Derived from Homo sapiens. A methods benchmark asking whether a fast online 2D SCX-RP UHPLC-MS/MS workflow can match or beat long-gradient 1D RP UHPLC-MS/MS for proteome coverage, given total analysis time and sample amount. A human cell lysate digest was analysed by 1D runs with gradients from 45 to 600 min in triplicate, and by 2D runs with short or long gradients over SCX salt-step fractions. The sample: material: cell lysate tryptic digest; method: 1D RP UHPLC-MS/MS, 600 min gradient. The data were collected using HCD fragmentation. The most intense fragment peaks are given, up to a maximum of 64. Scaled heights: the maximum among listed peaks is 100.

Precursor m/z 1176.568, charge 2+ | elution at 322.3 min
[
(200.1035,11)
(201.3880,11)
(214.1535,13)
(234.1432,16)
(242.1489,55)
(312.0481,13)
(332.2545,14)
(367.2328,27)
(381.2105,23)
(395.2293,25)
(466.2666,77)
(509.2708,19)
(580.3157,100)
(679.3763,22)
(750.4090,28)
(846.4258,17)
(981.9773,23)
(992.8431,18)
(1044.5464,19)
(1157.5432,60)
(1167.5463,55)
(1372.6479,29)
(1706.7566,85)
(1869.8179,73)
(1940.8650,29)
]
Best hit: QLGLAYGYNSQYDEAVAQFSK
Chance of being right: 0.99
Mods: none
Chemical formula: C106H154N26O35
Calculated mass: 2351.1070 Da
Explained intensity: 84%
Matched peaks: 580.3157 y5 | 1706.7566 y15 | 466.2666 b5-NH3 | 1869.8179 y16 | 1157.5432 y10 | 242.1489 b2 | 1167.5463 precursor-H2O++ | 1372.6479 y12 | 1940.8650 y17 | 750.4090 y7 | 395.2293 b4-NH3 | 381.2105 y3 | 679.3763 y6 | 509.2708 y4 | 234.1432 y2 | 214.1535 a2 | 200.1035 internal AQ